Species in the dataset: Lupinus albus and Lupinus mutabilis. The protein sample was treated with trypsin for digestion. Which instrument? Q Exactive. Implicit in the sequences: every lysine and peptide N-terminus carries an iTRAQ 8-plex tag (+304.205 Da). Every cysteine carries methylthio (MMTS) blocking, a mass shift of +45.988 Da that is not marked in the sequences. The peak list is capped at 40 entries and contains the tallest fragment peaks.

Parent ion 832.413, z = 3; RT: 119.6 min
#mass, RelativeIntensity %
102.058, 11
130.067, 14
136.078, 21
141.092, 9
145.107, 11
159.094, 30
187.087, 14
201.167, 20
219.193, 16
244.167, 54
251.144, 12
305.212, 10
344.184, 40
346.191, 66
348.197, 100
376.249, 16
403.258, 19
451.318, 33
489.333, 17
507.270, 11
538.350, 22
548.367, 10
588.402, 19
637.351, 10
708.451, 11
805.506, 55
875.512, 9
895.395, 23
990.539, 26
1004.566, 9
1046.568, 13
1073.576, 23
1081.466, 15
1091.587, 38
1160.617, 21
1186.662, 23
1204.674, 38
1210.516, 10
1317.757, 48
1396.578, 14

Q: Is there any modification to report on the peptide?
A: No, there is none to report.

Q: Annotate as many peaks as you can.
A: y1 (451.32); y2 (538.35); y4 (708.45); y5 (805.51); y5++ (403.26); b2 (507.27); b6 (895.40); b7 (1081.47); b8 (1210.52); b10 (1396.58); W immonium (159.09); tag ion (305.21)

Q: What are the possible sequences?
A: SDGSDEWEGEFFPGISK, firm

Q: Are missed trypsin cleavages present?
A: No site was missed.